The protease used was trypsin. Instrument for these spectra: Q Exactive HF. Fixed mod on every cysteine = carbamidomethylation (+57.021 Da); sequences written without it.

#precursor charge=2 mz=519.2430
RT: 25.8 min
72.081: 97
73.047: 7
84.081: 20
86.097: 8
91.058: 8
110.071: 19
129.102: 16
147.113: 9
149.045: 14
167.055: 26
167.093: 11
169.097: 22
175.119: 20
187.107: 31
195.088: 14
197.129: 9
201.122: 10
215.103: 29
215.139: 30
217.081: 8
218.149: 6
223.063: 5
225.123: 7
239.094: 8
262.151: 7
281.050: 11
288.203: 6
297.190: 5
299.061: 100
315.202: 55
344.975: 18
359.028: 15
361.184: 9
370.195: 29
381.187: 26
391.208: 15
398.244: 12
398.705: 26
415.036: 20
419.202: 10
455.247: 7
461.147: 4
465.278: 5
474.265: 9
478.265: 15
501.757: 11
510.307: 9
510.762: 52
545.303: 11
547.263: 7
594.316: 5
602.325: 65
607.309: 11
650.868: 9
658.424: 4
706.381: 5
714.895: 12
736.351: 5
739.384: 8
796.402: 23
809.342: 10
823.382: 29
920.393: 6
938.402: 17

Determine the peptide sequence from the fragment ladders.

Taking the precursor at m/z 519.2430 with its charge of 2+, we get a neutral mass of 1036.471 Da.

Series: y; read from: C-terminus; start: water plus a proton (19.018):
y1 147.113: +128.095 = K
y2 218.149: +71.036 = A
y3 315.202: +97.053 = P
y4 478.265: +163.063 = Y
y5 607.309: +129.044 = E
y6 736.351: +129.042 = E
y7 823.382: +87.031 = S
y8 938.402: +115.020 = D
MH+ minus the last y ion: 99.08 = V

Peptide matched to the spectrum: VDSEEYPAK, computed mass 1036.471 Da.

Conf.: firm, 99%
Fragment ions:
147.113	y1
218.149	y2
315.202	y3
478.265	y4
607.309	y5
736.351	y6
823.382	y7
938.402	y8
215.103	b2
129.102	y1-H2O
201.122	y2-NH3
297.190	y3-H2O
920.393	y8-H2O
187.107	a2
72.081	imm V
84.081	imm K-NH3
Likely also present: EIGHGALGER, 2+, precursor 519.77. Ions: y1 175.119, y3 361.184, y4 474.265, y5 545.303, y6 602.325, y7 739.384, y8 796.402